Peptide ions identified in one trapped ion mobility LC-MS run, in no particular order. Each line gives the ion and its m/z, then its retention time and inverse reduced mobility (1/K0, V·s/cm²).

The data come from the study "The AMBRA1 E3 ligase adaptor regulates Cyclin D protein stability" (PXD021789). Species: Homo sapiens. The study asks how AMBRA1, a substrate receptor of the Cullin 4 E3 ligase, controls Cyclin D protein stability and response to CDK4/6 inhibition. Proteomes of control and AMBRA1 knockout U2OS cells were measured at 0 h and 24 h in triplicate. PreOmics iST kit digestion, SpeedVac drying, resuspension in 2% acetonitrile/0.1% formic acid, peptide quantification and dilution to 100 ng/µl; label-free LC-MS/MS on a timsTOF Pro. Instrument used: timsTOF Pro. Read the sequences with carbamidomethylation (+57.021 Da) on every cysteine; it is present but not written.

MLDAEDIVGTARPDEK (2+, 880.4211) RT 19.0 min; 1/K0 = 1.144
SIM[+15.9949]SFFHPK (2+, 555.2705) RT 15.9 min; 1/K0 = 0.898
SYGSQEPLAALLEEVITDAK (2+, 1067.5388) RT 42.3 min; 1/K0 = 1.255
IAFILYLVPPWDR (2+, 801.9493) RT 39.5 min; 1/K0 = 1.042
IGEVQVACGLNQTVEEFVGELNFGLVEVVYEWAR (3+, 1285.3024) RT 47.2 min; 1/K0 = 1.239
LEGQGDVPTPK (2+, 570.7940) RT 9.3 min; 1/K0 = 0.899
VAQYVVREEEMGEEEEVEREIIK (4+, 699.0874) RT 22.0 min; 1/K0 = 0.931
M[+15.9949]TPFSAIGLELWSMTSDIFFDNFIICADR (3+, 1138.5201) RT 47.1 min; 1/K0 = 1.141
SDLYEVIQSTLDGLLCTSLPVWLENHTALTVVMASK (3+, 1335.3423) RT 47.0 min; 1/K0 = 1.223
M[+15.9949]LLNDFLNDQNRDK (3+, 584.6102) RT 20.0 min; 1/K0 = 0.864
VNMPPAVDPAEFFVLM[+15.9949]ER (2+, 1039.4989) RT 33.9 min; 1/K0 = 1.195
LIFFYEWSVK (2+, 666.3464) RT 31.7 min; 1/K0 = 0.964
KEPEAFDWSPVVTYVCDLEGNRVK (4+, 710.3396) RT 32.0 min; 1/K0 = 0.937
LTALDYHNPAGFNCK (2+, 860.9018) RT 16.9 min; 1/K0 = 1.112
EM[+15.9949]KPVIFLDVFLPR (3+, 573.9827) RT 33.1 min; 1/K0 = 0.876
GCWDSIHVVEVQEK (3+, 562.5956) RT 18.7 min; 1/K0 = 0.891
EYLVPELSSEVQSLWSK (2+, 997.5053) RT 34.2 min; 1/K0 = 1.205
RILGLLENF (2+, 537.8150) RT 27.9 min; 1/K0 = 0.890
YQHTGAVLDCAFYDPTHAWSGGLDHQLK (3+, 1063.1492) RT 23.9 min; 1/K0 = 1.112
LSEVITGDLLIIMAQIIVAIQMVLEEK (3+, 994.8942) RT 47.6 min; 1/K0 = 1.218
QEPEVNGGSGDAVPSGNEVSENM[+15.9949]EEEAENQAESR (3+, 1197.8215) RT 15.2 min; 1/K0 = 1.094
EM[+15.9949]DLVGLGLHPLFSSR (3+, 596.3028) RT 26.6 min; 1/K0 = 0.921
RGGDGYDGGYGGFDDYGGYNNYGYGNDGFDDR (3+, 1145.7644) RT 21.4 min; 1/K0 = 1.048
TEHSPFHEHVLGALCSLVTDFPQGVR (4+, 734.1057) RT 29.1 min; 1/K0 = 0.933
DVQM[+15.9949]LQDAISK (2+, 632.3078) RT 15.5 min; 1/K0 = 0.934
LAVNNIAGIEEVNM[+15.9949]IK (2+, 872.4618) RT 23.4 min; 1/K0 = 1.112
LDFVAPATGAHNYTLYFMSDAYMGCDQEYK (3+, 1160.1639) RT 31.4 min; 1/K0 = 1.129
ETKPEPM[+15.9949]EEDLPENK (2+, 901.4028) RT 8.4 min; 1/K0 = 1.081
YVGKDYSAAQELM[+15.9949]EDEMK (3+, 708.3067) RT 25.6 min; 1/K0 = 0.901
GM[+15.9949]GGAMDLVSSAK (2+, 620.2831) RT 13.7 min; 1/K0 = 0.924
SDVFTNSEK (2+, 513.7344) RT 5.4 min; 1/K0 = 0.855
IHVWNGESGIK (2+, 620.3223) RT 13.0 min; 1/K0 = 0.946
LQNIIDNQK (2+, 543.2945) RT 9.9 min; 1/K0 = 0.893
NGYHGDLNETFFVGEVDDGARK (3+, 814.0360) RT 20.6 min; 1/K0 = 1.052
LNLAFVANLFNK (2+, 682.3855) RT 34.9 min; 1/K0 = 1.001
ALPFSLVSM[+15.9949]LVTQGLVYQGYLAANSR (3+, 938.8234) RT 45.6 min; 1/K0 = 1.136
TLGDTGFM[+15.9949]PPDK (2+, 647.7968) RT 14.4 min; 1/K0 = 0.944